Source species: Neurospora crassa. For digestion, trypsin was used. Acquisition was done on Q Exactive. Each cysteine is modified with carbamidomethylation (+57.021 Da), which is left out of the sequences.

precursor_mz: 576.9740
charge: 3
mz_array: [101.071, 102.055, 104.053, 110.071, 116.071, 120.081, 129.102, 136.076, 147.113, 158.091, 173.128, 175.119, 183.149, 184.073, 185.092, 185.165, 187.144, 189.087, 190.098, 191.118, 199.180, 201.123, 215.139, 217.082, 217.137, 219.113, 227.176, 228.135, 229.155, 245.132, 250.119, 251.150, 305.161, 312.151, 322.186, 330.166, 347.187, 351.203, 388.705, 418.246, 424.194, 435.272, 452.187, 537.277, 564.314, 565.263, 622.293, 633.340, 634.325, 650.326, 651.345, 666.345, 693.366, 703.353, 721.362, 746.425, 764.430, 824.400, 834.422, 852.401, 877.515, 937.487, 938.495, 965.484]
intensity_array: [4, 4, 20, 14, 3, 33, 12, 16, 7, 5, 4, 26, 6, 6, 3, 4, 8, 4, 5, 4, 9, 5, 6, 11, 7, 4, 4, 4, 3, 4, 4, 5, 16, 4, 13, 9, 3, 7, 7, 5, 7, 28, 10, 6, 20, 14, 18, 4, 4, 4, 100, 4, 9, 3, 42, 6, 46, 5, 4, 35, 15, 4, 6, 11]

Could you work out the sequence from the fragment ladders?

The precursor's neutral mass is 1727.900 Da, given m/z 576.9740 and charge 3+.

The y series goes from the C-terminus, and its starting value is water plus a proton (19.018):
y1 175.119: +156.101 = R
y2 322.186: +147.067 = F
y3 435.272: +113.086 = L/I
y4 564.314: +129.042 = E
y5 651.345: +87.031 = S
y6 764.430: +113.085 = L/I
y7 877.515: +113.085 = L/I
Whole peptide (MH+) minus the last y ion: 851.39 = a gap of unknown composition

From a start of one proton (1.007), the b ions read from the N-terminal end:
b? 452.187: +451.180 = a gap of unknown composition
b? 622.293: +170.106 = possibly A + V, or G + L/I (order not shown)
b? 721.362: +99.069 = V
b? 852.401: +131.039 = M
b? 965.484: +113.083 = L/I

Sequence with mass gaps: (451.180 Da)(170.106 Da)VMLLSELFR. Mass does not tell L from I, so L stands for either.

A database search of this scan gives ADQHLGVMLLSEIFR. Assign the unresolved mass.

- ADQH: calculated 451.182, observed 451.180
- LG: calculated 170.106, observed 170.106
Its calculated mass is 1727.903 Da, and the precursor gives 1727.900.

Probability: 99%
Labelled peaks: y1 (175.119) | y2 (322.186) | y3 (435.272) | y4 (564.314) | y5 (651.345) | y6 (764.430) | y7 (877.515) | b4 (452.187) | b6 (622.293) | b7 (721.362) | b8 (852.401) | b9 (965.484) | y1-17 (158.091) | y2-17 (305.161) | y3-17 (418.246) | y5-18 (633.340) | y5-17 (634.325) | y6-18 (746.425) | b7-18 (703.353) | a4 (424.194) | a7 (693.366) | a9 (937.487) | int. LS-28 (173.128) | int. SE-28 (189.087) | int. LL-28 (199.180) | int. LS (201.123) | int. SE (217.082) | int. ML-28 (217.137) | int. LL (227.176) | int. ML (245.132) | int. HL (251.150) | int. LSE (330.166) | Imm-Q (101.071) | Imm-E (102.055) | Imm-M (104.053) | Imm-H (110.071) | Imm-F (120.081)